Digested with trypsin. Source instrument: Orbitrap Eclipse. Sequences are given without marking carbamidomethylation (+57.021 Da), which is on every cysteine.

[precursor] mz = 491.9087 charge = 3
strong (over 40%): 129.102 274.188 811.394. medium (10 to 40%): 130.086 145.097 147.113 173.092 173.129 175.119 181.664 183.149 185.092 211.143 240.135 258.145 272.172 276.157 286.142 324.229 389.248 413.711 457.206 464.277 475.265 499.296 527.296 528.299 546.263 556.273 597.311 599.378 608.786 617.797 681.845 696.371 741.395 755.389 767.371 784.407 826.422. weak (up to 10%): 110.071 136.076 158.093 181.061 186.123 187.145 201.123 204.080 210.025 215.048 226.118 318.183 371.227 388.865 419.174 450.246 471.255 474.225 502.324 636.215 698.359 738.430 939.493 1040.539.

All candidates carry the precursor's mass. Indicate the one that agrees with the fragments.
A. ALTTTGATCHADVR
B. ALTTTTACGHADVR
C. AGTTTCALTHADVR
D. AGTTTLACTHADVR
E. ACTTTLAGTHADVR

Option E. Matched b and y ions per candidate: 3 for A, 3 for B, 4 for C, 4 for D and 9 for E.

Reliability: 99%
Peaks accounted for: y(2) at 274.188 | y(1) at 175.119 | y(8) at 826.422 | y(7) at 755.389 | y(8)++ at 413.711 | y(5) at 597.311 | y(6) at 698.359 | Imm-H at 110.071 | y(9) at 939.493 | y(10) at 1040.539 | y(1)-NH3 at 158.093 | a(2) at 204.080